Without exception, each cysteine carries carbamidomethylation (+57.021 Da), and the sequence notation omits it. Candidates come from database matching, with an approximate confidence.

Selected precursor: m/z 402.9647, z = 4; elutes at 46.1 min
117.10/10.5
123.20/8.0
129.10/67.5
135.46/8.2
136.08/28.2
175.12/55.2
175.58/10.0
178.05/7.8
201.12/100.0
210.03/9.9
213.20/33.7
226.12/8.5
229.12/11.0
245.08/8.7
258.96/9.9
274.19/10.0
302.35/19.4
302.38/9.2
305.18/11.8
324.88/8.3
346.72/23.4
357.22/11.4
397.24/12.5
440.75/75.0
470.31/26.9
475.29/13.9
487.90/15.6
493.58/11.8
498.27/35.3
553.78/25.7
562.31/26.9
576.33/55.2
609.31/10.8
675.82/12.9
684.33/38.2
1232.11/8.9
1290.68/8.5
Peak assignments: y1 175.12, y5++ 346.72, y6++ 397.24, y7++ 440.75, y8++ 498.27, y11++ 684.33, b3 357.22, y4-NH3 562.31, y9-NH3++ 553.78, y11-NH3++ 675.82
Candidate peptides: {"IKDEQDSTLTFRR": "99%"}
Precursor error: +1.8 ppm
Organism: Saccharomyces cerevisiae
Precursor neutral mass: 1607.830 Da

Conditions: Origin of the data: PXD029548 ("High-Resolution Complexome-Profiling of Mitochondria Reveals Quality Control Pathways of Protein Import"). organism=Saccharomyces cerevisiae. Recorded for this sample: material: isolated mitochondria; extract: digitonin-solubilised protein complexes, blue native gel slice; fraction: gel slice 113. The digest was prepared with trypsin. Instrument for these spectra: Orbitrap Exploris 480.